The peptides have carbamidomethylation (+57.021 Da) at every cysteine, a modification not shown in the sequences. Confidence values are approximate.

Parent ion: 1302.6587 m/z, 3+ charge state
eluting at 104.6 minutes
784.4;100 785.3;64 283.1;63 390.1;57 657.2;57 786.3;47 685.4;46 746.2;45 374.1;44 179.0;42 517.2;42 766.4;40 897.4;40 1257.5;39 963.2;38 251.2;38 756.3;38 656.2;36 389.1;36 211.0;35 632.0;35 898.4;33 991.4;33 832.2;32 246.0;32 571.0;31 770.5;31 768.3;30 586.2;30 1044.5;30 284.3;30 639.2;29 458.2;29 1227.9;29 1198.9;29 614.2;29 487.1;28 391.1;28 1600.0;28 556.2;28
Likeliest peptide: LHTDAFVPGQPFELQFLVLENEYQVFVNNKPIC
Conf.: 90%
Modified residues: only the fixed ones | Monoisotopic mass: 3904.9498 Da | Bond coverage: 9 of 32 | Cleavage: one end was not made by the enzyme | Residues whose order the peaks leave open: L1-H2, T3-F6, P8-F12, E13-N21, E22-V25, F26-N29, P31-I32
Peaks accounted for: 179.0 y1+; 251.2 b2+; 389.1 y3+; 517.2 y4+; 614.2 y5-NH3+; 656.2 b12++; 685.4 b6+; 766.4 b7-H2O+; 784.4 b7+; 785.3 b7+ iso1; 991.4 y8+; 1198.9 b21++

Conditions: The protease used was trypsin. The fragments were produced by HCD. Fragments were measured at unit resolution, so match them within 0.5 m/z.